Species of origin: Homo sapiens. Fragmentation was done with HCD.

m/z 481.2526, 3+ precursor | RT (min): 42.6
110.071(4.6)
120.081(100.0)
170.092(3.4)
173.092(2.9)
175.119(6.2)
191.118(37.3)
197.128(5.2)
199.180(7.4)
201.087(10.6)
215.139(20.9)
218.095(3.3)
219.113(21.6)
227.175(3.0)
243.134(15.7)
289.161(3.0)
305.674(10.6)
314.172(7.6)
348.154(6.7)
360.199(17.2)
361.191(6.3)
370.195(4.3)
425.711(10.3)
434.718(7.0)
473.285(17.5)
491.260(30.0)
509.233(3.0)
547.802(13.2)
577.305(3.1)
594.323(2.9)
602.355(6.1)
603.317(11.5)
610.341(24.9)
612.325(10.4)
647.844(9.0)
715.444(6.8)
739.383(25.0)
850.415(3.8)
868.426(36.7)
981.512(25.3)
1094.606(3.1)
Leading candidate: FAEIIEEHLANR
Confidence: 99%
Elemental formula: C64H100N18O20
Calculated mass: 1440.7361 Da
Mass error: -0.1 ppm
Intensity explained: 95%
Bond coverage: 11 of 11
Protein match: Histone PARylation factor 1 (HPF1, Q9NWY4)
Protein positions: 325-336
Protein's organism: Homo sapiens
Observed mass: 1440.736 Da
Residues the ladder does not order: none
Fragment assignments:
mz,ion
175.119,y1
289.161,y2
360.199,y3
473.285,y4
610.341,y5
305.674,y5++
739.383,y6
370.195,y6++
868.426,y7
434.718,y7++
981.512,y8
491.260,y8++
1094.606,y9
547.802,y9++
612.325,y10++
647.844,y11++
219.113,b2
348.154,b3
577.305,b10++
361.191,y6-H2O++
850.415,y7-H2O
425.711,y7-H2O++
603.317,y10-H2O++
191.118,a2
173.092,int. AE-CO
199.180,int. II-CO
201.087,int. AE
215.139,int. EI-CO
227.175,int. II
243.134,int. EI
314.172,int. AEI
509.233,int. IEEH
110.071,immonium H
120.081,immonium F